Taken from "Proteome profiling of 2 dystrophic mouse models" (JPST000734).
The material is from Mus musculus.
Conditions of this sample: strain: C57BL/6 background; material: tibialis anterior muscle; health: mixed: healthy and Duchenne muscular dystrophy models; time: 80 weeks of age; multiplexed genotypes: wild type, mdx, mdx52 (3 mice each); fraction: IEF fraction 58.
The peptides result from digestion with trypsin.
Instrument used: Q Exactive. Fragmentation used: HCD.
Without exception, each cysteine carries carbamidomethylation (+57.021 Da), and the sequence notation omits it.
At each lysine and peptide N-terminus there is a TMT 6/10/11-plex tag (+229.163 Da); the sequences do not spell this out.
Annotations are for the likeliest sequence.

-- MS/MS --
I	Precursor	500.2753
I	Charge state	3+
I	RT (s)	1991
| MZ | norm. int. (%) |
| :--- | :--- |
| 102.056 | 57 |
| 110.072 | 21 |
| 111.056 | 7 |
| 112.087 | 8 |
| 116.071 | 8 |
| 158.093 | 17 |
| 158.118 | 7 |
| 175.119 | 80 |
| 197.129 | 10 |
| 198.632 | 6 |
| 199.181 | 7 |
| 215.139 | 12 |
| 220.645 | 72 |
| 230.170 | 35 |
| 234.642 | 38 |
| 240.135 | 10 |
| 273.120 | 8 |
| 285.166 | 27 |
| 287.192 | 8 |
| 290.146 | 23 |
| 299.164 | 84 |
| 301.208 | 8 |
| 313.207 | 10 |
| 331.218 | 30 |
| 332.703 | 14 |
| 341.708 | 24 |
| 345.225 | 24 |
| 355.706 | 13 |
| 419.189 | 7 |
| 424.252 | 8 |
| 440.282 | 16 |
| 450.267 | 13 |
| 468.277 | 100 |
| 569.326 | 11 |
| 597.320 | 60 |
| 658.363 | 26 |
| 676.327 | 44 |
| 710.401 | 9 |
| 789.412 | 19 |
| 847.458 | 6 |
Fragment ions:
ion	m/z
imm. E	102.06
imm. H	110.07
imm. R-NH3	112.09
y1-NH3	158.09
y1	175.12
cleaved tag	230.17
b2(2+)	234.64
y2-NH3	273.12
y2	290.15
b3(2+)	299.16
b1	331.22
b4(2+)	355.71
y3	419.19
a2	440.28
b2-H2O	450.27
b2	468.28
a3	569.33
b3	597.32
y6	676.33
b4	710.40
y7	789.41
Peptide call: THEILGSLEDR (very strong, 99%)
Modified residues: only the fixed ones
Theoretical neutral mass: 1497.7990 Da
Error: +3.4 ppm
Matched intensity: 70%
Cleavages seen: 8 of 10
Organism: Mus musculus
Measured neutral mass: 1497.804 Da
Order taken from the database: G6-L8